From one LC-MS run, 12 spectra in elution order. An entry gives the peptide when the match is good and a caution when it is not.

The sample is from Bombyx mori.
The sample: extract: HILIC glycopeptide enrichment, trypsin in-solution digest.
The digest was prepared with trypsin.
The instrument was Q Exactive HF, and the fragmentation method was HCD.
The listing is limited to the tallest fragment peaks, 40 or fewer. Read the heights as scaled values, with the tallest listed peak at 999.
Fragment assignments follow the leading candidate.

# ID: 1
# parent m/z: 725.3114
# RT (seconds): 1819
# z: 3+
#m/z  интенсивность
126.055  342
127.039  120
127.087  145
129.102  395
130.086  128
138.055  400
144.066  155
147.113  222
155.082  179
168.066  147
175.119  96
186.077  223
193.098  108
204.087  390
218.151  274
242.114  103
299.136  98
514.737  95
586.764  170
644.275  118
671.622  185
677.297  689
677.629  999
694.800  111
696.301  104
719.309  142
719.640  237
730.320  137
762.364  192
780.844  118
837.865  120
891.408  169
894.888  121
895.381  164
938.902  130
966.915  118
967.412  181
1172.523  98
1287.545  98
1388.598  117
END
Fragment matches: y1 +K at 147.113, y2 +A at 218.151, y7 at 762.364, y8 +E at 891.408, y9++ +H at 514.737, y11 +GS at 1172.523, y11++ at 586.764, y12 +N[+0.9840] at 1287.545, y12++ at 644.275, y13 +T at 1388.598, y13++ at 694.800, y14++ +A at 730.320, y15++ +T at 780.844, y16++ +N at 837.865, y17++ +N at 894.888, y19++ +GS at 966.915, y20+++ +P at 677.297, y21+++ +G at 696.301, b3 +SGP at 242.114, b4 +G at 299.136, y1-H2O at 129.102, y1-NH3 at 130.086, precursor-H2O+++ at 719.309, precursor-NH3+++ at 719.640, y20+++ isotope at 677.629, y19++ isotope at 967.412
Shortlist:
#1 SGPGSNNTATN[+0.9840]GSHEGQETEAK, very strong
Matched intensity: 66%
Precursor neutral mass: 2172.912 Da

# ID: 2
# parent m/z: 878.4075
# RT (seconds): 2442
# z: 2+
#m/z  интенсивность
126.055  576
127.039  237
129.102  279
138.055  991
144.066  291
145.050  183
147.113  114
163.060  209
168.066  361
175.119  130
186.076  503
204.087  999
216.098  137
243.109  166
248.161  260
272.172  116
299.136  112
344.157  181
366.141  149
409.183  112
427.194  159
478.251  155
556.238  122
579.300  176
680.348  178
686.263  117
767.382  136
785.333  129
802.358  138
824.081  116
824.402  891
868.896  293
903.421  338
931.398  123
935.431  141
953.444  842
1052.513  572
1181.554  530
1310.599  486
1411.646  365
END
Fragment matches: y1 +K at 147.113, y2 +T at 248.161, y4 +TE at 478.251, y5 +T at 579.300, y6 +T at 680.348, y7 +S at 767.382, y8 +G at 824.402, y9 +E at 953.444, y10 +V at 1052.513, y11 +E at 1181.554, y12 +E at 1310.599, y13 +T at 1411.646, b3 +AGN at 243.109, b4 +T at 344.157, b8 at 802.358, b9 +E at 931.398, y1-H2O at 129.102, y9-H2O at 935.431, b5-H2O at 427.194, b6-H2O at 556.238, b7-NH3 at 686.263, b8-NH3 at 785.333, precursor-H2O++ at 868.896, NT internal at 216.098
Shortlist:
#1 AGNTTEEVEGSTTTETK isolated at M+1, very strong
Matched intensity: 55%
Precursor neutral mass: 1754.800 Da (M+1 peak)

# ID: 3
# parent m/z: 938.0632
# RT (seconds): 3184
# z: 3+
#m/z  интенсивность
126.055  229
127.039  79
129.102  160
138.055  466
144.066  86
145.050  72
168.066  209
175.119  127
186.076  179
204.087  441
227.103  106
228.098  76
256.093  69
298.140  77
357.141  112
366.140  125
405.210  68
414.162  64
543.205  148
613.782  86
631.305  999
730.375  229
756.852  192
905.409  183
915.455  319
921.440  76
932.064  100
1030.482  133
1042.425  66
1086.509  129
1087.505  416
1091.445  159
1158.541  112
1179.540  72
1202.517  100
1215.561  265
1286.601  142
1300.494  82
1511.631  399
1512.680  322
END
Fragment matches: y1 +R at 175.119, y3 +TE at 405.210, y5 +PE at 631.305, y6 +V at 730.375, y8 +GQ at 915.455, y9 +D at 1030.482, y10 +G at 1087.505, y11 +A at 1158.541, y12 +G at 1215.561, y13 +A at 1286.601, y15++ +PE at 756.852, y21++ at 1086.509, y23++ +GE at 1179.540, b12 at 1300.494, b22++ at 1091.445, b3-H3PO4 at 228.098, b4-H3PO4 at 357.141, b5-H3PO4 at 414.162, b6-H3PO4 at 543.205, b12-H3PO4 at 1202.517, precursor-H3PO4+++ at 905.409, precursor-H2O+++ at 932.064, PE internal at 227.103, APE internal at 298.140
Shortlist:
#1 TGS[+79.9663]EGETTEEKAPEAGAGDGQVPETER, moderate
#2 T[+79.9663]GSEGETTEEKAPEAGAGDGQVPETER, very weak
Localization is not certain.
Precursor neutral mass: 2811.168 Da

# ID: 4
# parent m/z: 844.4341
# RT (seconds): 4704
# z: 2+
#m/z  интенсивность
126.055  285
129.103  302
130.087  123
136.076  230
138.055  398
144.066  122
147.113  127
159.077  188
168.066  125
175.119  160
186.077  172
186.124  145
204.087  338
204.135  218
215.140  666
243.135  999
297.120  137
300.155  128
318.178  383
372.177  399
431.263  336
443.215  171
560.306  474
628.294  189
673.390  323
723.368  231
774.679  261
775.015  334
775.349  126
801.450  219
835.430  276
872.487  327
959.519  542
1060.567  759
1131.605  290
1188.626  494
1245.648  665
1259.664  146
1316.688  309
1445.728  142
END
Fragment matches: none made
Shortlist: no reliable match
Precursor neutral mass: 1686.854 Da

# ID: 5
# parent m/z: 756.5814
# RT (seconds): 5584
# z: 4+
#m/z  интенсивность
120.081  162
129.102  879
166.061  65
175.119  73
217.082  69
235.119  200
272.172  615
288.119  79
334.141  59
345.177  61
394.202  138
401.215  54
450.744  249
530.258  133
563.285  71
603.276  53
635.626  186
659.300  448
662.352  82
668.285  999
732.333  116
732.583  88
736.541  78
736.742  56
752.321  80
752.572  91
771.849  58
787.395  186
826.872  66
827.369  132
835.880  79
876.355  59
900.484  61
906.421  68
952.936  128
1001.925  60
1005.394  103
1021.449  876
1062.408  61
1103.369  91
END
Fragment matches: y1 +R at 175.119, y2 +P at 272.172, y3 +E at 401.215, y4 +E at 530.258, y5 +E at 659.300, y6 +K at 787.395, y6++ at 394.202, y7 +L at 900.484, y7++ at 450.744, y16++ at 1001.925, y16+++ at 668.285, b3 +KTD at 345.177, b5 +AF at 563.285, b6 +V at 662.352, b8 +ED at 906.421, b9 +D at 1021.449, b18++ at 1062.408, y13-H3PO4++ at 771.849, y14-H3PO4++ at 835.880, y14-NH3++ at 876.355, y16-H3PO4++ at 952.936, b15-H3PO4++ at 826.872, precursor-NH3++++ at 752.321, TD internal at 217.082, PH internal at 235.119, TDA internal at 288.119, DAF internal at 334.141, Imm-F at 120.081, precursor-NH3++++ isotope at 752.572
Shortlist:
#1 KTDAFVEDDPHQS[+79.9663]EAEEDLKEEEPR, strong
Matched intensity: 74%
Precursor neutral mass: 3022.296 Da

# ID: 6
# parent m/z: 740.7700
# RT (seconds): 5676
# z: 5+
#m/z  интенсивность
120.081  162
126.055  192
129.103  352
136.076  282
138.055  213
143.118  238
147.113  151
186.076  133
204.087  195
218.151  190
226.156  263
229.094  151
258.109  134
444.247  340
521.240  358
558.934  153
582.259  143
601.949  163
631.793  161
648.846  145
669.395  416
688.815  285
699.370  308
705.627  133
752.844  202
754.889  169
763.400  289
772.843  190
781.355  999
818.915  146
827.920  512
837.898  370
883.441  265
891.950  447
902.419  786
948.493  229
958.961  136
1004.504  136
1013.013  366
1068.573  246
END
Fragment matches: y1 +K at 147.113, y2 +A at 218.151, y4 +PE at 444.247, y6 +PK at 669.395, y10 at 1068.573, y12++ +DL at 648.846, y13++ +T at 699.370, y14++ +Q at 763.400, y15++ +E at 827.920, y16++ +Q at 891.950, y17++ +L at 948.493, y18++ +E at 1013.013, b2 +NN at 229.094, b11++ at 582.259, b12++ +V at 631.793, b13++ +N at 688.815, b14++ +Q at 752.844, b15++ +G at 781.355, b15+++ at 521.240, b16++ +I at 837.898, b16+++ at 558.934, b17++ +E at 902.419, b17+++ at 601.949, b18++ +L at 958.961, y1-H2O at 129.103, y14-NH3++ at 754.889, y15-H2O++ at 818.915, y16-NH3++ at 883.441, y18-NH3++ at 1004.504, b15-NH3++ at 772.843, PK internal at 226.156, QE internal at 258.109
Shortlist:
#1 NNPKPEHSN[+0.9840]GSVNQGIELQEQTDLGDVQPKPEAK isolated at M+1, strong
Matched intensity: 86%
Precursor neutral mass: 3698.814 Da (M+1 peak)

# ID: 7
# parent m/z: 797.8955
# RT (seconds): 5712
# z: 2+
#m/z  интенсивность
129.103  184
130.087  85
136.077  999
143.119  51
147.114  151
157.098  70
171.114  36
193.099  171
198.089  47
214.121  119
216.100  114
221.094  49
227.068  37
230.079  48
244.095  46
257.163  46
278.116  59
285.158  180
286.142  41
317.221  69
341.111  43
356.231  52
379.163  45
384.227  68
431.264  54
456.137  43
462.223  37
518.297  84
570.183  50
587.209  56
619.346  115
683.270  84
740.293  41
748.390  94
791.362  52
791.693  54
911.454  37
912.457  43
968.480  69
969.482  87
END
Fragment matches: y1 +K at 147.114, y4 +EGE at 462.223, b3 +GGV at 214.121, b4 +A at 285.158, b5 +V at 384.227, y1-H2O at 129.103, y1-NH3 at 130.087, a4 at 257.163, a5 at 356.231, VA-CO internal at 143.119, GV internal at 157.098, VA internal at 171.114, YN internal at 278.116, VAD internal at 286.142, Imm-Y at 136.077
Shortlist:
#1 GGVAVADYNSVVEGEK isolated at M+1, moderate
#2 GGVAVADYN[+0.9840]SVVEGEK, very weak
A deamidated peptide is hard to tell from a heavier isotope of the unmodified one.
Precursor neutral mass: 1593.776 Da (M+1 peak)

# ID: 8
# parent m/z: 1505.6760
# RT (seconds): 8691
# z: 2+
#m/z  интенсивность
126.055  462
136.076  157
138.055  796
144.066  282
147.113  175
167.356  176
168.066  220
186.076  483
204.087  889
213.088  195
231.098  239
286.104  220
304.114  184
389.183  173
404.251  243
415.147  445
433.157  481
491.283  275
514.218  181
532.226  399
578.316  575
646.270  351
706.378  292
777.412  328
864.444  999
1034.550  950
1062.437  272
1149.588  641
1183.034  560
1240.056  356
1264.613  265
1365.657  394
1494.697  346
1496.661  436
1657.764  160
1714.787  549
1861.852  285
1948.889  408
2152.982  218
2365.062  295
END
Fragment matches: y1 +K at 147.113, y4 +GSL at 404.251, y5 +S at 491.283, y6 +S at 578.316, y7 +Q at 706.378, y8 +A at 777.412, y9 +S at 864.444, y11 +GI at 1034.550, y12 +N[+0.9840] at 1149.588, y13 +D at 1264.613, y14 +T at 1365.657, y15 +E at 1494.697, y16 +Y at 1657.764, y17 +G at 1714.787, y18 +F at 1861.852, y19 +S at 1948.889, y21 +GF at 2152.982, y23 +PD at 2365.062, y23++ at 1183.034, y24++ +N at 1240.056, b3 +SDT at 304.114, b4 +E at 433.157, b5 +V at 532.226, b6 +N at 646.270, b10 at 1062.437, b3-H2O at 286.104, b4-H2O at 415.147, b5-H2O at 514.218, precursor-H2O++ at 1496.661, PD internal at 213.088, TE internal at 231.098, Imm-Y at 136.076
Shortlist:
#1 SDTEVNPDGFSFGYETDN[+0.9840]GISAQSSGSLK, very strong
Matched intensity: 77%
Precursor neutral mass: 3009.337 Da

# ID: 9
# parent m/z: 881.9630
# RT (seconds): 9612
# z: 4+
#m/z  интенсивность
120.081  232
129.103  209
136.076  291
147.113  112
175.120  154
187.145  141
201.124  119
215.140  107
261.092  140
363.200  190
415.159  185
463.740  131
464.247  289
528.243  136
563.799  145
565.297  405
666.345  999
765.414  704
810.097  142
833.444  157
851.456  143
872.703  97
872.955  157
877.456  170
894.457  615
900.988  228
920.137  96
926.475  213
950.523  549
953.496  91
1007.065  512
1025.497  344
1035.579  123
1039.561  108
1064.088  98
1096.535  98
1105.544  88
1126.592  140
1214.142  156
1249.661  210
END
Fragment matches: y1 +R at 175.120, y3 +ST at 363.200, y4 +T at 464.247, y5 +T at 565.297, y6 +T at 666.345, y7 +V at 765.414, y8 +E at 894.457, y9 +M at 1025.497, y10 +A at 1096.535, b9 at 926.475, b9++ at 463.740, b10 +L at 1039.561, b11 +S at 1126.592, b11++ at 563.799, b16++ at 851.456, b17++ +V at 900.988, b18++ +V at 950.523, b19++ +L at 1007.065, b20++ +G at 1035.579, b21++ +G at 1064.088, b24++ +GQD at 1214.142, b25++ +A at 1249.661, b25+++ at 833.444, b27+++ +ME at 920.137, LS internal at 201.124, ME internal at 261.092
Shortlist:
#1 TERPVNSAALSPILDHVVLGGGQDAMEVTTTSTR isolated at M+2, very strong
Matched intensity: 77%
Precursor neutral mass: 3523.823 Da (M+2 peak)

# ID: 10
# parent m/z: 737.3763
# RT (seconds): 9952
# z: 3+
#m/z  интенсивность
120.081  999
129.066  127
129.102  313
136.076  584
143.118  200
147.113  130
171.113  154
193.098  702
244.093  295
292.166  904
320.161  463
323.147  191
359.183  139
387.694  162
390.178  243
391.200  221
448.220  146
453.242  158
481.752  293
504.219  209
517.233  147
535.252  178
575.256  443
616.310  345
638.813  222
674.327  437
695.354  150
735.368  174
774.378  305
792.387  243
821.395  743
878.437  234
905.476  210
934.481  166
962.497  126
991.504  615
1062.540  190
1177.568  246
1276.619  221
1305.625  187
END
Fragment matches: y3 +HAY at 390.178, y4 +N at 504.219, y5 +A at 575.256, y6 +V at 674.327, y7 +F at 821.395, y8 +L at 934.481, y9 +G at 991.504, y10 +A at 1062.540, y11 +D at 1177.568, y13 +GA at 1305.625, b2 +[+57.0215]-YV at 320.161, b3 +A at 391.200, b4 +G at 448.220, b5 +S at 535.252, b7 +VT at 735.368, b8 +G at 792.387, b9 +L at 905.476, b10 +G at 962.497, b14 at 1276.619, b6-H2O at 616.310, b8-H2O at 774.378, a1 at 193.098, a2 at 292.166, AG internal at 129.066, VA-CO internal at 143.118, VA internal at 171.113, GAD internal at 244.093, ANH internal at 323.147, Imm-F at 120.081, Imm-Y at 136.076
Shortlist:
#1 [+57.0215]-YVAGSVTGLGADAGLFVANHAY, moderate
Precursor neutral mass: 2209.107 Da

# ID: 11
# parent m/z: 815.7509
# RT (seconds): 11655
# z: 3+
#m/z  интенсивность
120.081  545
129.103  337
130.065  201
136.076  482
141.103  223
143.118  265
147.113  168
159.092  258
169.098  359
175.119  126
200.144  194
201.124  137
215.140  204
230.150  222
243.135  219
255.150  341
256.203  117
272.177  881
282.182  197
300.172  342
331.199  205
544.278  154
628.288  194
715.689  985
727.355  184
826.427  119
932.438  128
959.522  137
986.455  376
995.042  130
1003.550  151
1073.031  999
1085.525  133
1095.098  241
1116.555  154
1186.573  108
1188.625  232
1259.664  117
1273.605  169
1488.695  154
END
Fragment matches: y1 +K at 147.113, y3 +PS at 331.199, y5 +C[+57.0215]H at 628.288, y6 +V at 727.355, y7 +V at 826.427, y8 +C[+57.0215] at 986.455, y9 +V at 1085.525, y10 +T at 1186.573, y11 +S at 1273.605, y13 +SQ at 1488.695, y16++ +FDL at 932.438, y19++ +PAL at 1073.031, y19+++ at 715.689, b2 +WL at 300.172, y1-H2O at 129.103, a2 at 272.177, PA-CO internal at 141.103, PA internal at 169.098, LS internal at 201.124, LPA internal at 282.182, PALFD internal at 544.278, Imm-F at 120.081, Imm-W at 159.092
Shortlist:
#1 WLPALFDLSQSTVC[+57.0215]VVC[+57.0215]HPSK isolated at M+1, very strong
Matched intensity: 68%
Precursor neutral mass: 2444.231 Da (M+1 peak)

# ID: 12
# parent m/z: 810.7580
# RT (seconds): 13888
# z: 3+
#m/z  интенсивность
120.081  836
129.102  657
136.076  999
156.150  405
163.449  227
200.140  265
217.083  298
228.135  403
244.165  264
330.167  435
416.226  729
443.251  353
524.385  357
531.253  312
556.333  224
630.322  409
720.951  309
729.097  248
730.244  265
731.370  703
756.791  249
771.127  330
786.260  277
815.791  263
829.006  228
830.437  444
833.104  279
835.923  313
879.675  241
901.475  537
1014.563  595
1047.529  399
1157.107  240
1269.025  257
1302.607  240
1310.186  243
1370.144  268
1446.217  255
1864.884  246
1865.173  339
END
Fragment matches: y4 at 416.226, y5 +D at 531.253, y6 +V at 630.322, y7 +T at 731.370, y8 +V at 830.437, y9 +A at 901.475, y10 +L at 1014.563, b2 +TD at 217.083, b3 +L at 330.167, b4 +I at 443.251, b5 +I at 556.333, b13 at 1302.607
Shortlist:
#1 TDLIIDTC[+57.0215]NAGAGILAVTVDGPSR isolated at M+1, very strong
Matched intensity: 35%
Precursor neutral mass: 2429.252 Da (M+1 peak)